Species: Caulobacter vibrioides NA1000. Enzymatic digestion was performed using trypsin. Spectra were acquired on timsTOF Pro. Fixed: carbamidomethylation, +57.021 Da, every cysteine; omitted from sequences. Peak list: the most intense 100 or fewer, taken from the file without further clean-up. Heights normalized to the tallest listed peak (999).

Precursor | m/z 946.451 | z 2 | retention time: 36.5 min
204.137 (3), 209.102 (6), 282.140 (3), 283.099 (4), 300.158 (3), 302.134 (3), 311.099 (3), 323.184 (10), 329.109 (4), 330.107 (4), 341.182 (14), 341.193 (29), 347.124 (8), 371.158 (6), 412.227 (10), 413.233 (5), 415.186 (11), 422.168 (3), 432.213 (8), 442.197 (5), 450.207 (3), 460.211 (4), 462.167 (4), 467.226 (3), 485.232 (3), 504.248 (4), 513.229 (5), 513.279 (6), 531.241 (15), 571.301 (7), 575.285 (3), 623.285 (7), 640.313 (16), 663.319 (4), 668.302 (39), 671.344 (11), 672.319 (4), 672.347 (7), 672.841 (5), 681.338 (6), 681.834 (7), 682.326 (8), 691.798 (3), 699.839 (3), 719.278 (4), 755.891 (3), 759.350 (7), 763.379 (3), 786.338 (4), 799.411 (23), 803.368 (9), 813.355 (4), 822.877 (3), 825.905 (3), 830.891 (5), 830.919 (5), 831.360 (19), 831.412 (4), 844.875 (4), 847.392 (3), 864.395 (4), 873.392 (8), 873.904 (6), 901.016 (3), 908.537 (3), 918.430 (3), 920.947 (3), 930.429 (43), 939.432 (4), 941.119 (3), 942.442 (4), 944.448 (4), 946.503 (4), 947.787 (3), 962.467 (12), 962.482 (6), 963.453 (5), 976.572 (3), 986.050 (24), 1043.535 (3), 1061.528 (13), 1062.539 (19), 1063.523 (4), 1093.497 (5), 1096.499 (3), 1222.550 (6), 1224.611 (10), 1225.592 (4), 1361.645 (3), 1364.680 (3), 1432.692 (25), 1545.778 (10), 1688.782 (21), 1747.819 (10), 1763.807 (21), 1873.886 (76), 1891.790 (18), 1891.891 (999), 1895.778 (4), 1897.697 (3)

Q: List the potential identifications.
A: GSSDIAHYVYQTGTAHGK
Posterior probability: 99%

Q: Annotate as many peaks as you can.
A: {"204.137": "y2", "341.193": "y3", "412.227": "y4", "513.279": "y5", "671.344": "y7", "799.411": "y8", "962.467": "y9", "1061.528": "y10", "1224.611": "y11", "1361.645": "y12", "681.338": "y12^2", "1432.692": "y13", "1545.778": "y14", "830.919": "y15^2", "1747.819": "y16", "347.124": "b4", "460.211": "b5", "531.241": "b6", "668.302": "b7", "831.360": "b8", "930.429": "b9", "1093.497": "b10", "1688.782": "b16", "844.875": "b16^2", "873.392": "b17^2", "323.184": "y3-H2O", "944.448": "y9-H2O", "1043.535": "y10-H2O", "672.319": "y12-H2O^2", "329.109": "b4-H2O", "442.197": "b5-H2O", "513.229": "b6-H2O", "813.355": "b8-H2O", "864.395": "b17-H2O^2", "803.368": "a8", "1891.891": "precursor", "413.233": "y4 M+1", "672.347": "y7 M+1", "681.834": "y12^2 M+1"}

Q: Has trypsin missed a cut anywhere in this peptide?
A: The peptide contains none.

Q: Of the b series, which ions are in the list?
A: b4, b5, b6, b7, b8, b9, b10, b16 and b17.